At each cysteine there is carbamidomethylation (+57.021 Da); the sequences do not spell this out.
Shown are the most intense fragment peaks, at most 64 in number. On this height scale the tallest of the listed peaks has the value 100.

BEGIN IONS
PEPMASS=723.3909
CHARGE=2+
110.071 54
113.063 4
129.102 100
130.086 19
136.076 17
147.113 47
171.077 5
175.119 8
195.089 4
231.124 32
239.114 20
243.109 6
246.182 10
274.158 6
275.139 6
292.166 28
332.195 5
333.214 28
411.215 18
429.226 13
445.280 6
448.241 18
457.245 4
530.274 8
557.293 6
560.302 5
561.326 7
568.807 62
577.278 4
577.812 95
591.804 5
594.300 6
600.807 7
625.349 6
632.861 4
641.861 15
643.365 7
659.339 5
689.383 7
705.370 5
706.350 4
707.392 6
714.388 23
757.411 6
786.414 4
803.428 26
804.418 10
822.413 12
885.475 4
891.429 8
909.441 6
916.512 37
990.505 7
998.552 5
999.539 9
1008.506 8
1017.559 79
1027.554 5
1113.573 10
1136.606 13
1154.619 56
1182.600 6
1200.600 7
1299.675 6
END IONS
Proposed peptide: YKHTLNQIDSVK, probability 0.99
Mods: none; Calculated monoisotopic mass: 1444.7674 Da; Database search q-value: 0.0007; Taxon: Bos taurus; Cleavage: one end was not made by the enzyme; Order taken from the database: none
Peak labels: 129.102 (y1-H2O); 577.812 (y10²⁺); 1017.559 (y9); 568.807 (y10-H2O²⁺); 1154.619 (y10); 110.071 (imm H); 147.113 (y1); 916.512 (y8); 292.166 (b2); 333.214 (y3); 803.428 (y7); 714.388 (prec-H2O²⁺); 239.114 (int. HT); 130.086 (y1-NH3); 448.241 (y4); 411.215 (b3-H2O); 136.076 (imm Y); 641.861 (y11²⁺); 1136.606 (y10-H2O); 429.226 (b3); 1113.573 (b9); 246.182 (y2); 530.274 (b4); 600.807 (b10²⁺); 1200.600 (b10); 689.383 (y6); 561.326 (y5); 243.109 (int. NQ); 557.293 (b9²⁺); 275.139 (b2-NH3); 1299.675 (b11); 1182.600 (b10-H2O); 274.158 (b2-H2O); 625.349 (b5-H2O); 591.804 (b10-H2O²⁺); 998.552 (b8); 632.861 (y11-H2O²⁺); 457.245 (int. TLNQ)

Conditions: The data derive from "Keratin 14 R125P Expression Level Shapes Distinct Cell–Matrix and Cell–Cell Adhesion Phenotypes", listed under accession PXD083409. Organism: Homo sapiens. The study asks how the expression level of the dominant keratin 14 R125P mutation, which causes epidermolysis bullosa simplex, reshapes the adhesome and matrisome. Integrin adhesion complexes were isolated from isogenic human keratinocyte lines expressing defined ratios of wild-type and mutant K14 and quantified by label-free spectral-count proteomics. Cells grown 72 h, crosslinked with DTBP, lysed in RIPA, cell bodies washed off, adhesion complexes scraped, acetone-precipitated, in-gel trypsin digested; nanoLC-MS/MS (UltiMate 3000, Q Exactive HF, 60 min gradient), Mascot/Scaffold spectral counting. Experimental condition: material: integrin adhesion complexes from keratinocytes; time: 72 h culture; extract: DTBP-crosslinked integrin adhesion complex isolation, in-gel trypsin digestion. Proteins were digested with trypsin. The mass spectrometer used for acquisition was Q Exactive HF.